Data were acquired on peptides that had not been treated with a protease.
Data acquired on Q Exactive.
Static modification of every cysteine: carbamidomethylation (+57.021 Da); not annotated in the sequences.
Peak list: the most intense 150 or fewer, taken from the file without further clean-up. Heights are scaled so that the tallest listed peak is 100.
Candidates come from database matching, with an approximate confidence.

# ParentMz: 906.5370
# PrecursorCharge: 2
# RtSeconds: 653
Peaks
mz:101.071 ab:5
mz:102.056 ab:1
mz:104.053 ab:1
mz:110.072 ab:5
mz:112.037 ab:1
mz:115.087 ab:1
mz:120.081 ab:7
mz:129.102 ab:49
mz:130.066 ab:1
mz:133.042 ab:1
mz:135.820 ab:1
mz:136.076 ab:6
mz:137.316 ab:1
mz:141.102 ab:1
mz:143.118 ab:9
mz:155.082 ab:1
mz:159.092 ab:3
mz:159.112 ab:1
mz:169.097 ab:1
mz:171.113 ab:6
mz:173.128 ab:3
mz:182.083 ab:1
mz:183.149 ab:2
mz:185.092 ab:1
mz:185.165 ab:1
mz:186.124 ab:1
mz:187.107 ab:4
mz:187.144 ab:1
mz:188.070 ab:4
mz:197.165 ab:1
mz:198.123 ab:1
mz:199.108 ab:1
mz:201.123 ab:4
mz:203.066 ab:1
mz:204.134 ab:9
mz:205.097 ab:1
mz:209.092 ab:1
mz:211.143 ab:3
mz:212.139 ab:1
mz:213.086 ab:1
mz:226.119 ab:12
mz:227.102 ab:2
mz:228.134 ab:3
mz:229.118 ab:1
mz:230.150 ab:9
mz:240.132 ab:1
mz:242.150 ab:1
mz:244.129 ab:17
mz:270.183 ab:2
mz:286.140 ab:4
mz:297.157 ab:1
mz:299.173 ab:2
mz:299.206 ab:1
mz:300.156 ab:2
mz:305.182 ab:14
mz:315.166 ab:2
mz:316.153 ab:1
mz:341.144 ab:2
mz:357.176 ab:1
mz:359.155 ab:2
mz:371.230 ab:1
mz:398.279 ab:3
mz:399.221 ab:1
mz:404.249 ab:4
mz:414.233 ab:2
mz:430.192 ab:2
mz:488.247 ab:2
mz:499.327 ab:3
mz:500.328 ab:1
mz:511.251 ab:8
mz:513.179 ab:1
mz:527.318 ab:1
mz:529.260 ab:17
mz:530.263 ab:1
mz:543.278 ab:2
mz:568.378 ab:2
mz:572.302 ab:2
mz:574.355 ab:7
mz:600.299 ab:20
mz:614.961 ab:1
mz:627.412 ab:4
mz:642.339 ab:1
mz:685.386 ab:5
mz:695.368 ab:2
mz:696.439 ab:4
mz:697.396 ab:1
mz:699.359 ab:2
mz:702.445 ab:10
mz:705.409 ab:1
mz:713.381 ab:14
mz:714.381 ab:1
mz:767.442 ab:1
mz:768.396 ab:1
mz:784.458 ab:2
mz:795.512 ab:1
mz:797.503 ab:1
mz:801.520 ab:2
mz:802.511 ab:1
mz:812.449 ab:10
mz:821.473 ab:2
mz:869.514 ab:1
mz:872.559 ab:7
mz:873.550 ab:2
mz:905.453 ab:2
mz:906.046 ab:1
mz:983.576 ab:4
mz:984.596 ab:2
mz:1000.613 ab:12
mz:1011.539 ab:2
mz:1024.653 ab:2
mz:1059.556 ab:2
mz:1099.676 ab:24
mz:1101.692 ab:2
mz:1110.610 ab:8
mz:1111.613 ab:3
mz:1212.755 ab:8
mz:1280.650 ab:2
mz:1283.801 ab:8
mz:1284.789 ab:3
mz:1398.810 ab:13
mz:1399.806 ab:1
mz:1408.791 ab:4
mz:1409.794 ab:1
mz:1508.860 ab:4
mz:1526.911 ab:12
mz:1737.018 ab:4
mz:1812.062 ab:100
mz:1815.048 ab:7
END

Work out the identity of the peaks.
[(204.134, "y(2)"), (305.182, "y(3)"), (404.249, "y(4)"), (574.355, "y(6)"), (702.445, "y(7)"), (801.520, "y(8)"), (872.559, "y(9)"), (1000.613, "y(10)"), (1099.676, "y(11)"), (1212.755, "y(12)"), (1283.801, "y(13)"), (1398.810, "y(14)"), (1526.911, "y(15)"), (821.473, "y(16)++"), (171.113, "b(2)"), (286.140, "b(3)"), (414.233, "b(4)"), (529.260, "b(5)"), (600.299, "b(6)"), (713.381, "b(7)"), (812.449, "b(8)"), (1011.539, "b(10)"), (1110.610, "b(11)"), (1408.791, "b(14)"), (1737.018, "b(17)"), (186.124, "y(2)-H2O"), (187.107, "y(2)-NH3"), (499.327, "y(5)-H2O"), (983.576, "y(10)-NH3"), (869.514, "y(17)-NH3++"), (511.251, "b(5)-H2O"), (695.368, "b(7)-H2O"), (143.118, "a(2)"), (572.302, "a(6)"), (685.386, "a(7)"), (784.458, "a(8)"), (1812.062, "precursor"), (173.128, "int VT-CO"), (201.123, "int VT"), (212.139, "int TK-H2O"), (228.134, "int VQ"), (229.118, "int ID"), (230.150, "int TK"), (244.129, "int DK"), (299.206, "int AVK"), (300.156, "int DAI"), (315.166, "int KDA"), (359.155, "int DKD"), (371.230, "int GLVT"), (399.221, "int DAIV"), (430.192, "int DKDA"), (101.071, "imm Q"), (500.328, "y(5)-H2O iso1"), (530.263, "b(5) iso1"), (714.381, "b(7) iso1"), (1111.613, "b(11) iso1"), (1399.806, "y(14) iso1"), (1409.794, "b(14) iso1")]

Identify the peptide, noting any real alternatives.
GIDKDAIVQAVKGLVTKG (prob. 0.99)

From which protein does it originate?
Transketolase (Tkt, P40142), residues 606 to 623.

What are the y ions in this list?
y2, y3, y4, y6, y7, y8, y9, y10, y11, y12, y13, y14, y15 and y16.